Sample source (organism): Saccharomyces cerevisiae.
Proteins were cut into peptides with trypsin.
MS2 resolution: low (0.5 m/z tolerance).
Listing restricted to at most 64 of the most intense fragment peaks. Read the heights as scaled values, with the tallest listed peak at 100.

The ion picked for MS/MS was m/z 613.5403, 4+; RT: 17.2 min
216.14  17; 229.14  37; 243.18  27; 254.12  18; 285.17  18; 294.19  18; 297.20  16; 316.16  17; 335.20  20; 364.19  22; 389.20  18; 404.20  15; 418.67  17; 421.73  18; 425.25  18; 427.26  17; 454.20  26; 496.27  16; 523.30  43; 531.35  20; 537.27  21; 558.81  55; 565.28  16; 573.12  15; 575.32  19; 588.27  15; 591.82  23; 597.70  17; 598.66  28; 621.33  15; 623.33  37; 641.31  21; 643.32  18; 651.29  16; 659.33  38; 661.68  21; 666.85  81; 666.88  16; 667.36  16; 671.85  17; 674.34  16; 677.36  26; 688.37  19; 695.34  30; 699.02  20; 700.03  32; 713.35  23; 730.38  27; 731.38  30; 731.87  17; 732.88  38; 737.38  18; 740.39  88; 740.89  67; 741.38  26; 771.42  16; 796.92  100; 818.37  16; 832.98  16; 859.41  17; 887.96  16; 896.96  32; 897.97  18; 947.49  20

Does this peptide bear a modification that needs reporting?
No, nothing to report.

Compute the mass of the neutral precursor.
2450.132 Da, which is the difference m/z − 1.00728 multiplied by 4.

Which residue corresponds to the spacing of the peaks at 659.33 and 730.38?
The gap equals 71.05 and corresponds to alanine (A), which has a residue mass of 71.04.

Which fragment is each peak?
531.35 (y4), 523.30 (y8^2), 558.81 (y9^2), 623.33 (y10^2), 666.85 (y11^2), 740.39 (y12^2), 796.92 (y13^2), 896.96 (y15^2), 947.49 (y16^2), 243.18 (b2), 659.33 (b6), 730.38 (b7), 859.41 (b8), 454.20 (b4-NH3), 641.31 (b6-H2O), 713.35 (b7-NH3)

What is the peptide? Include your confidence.
- ELNNSTAEIFSEAHDDFVEKR, 99%

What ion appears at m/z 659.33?
Ion b6 is the peak at m/z 659.33: the first 6 residues (ELNNST), charge 1+.

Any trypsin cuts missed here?
1, located after K20.

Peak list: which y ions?
y4, y8, y9, y10, y11, y12, y13, y15 and y16.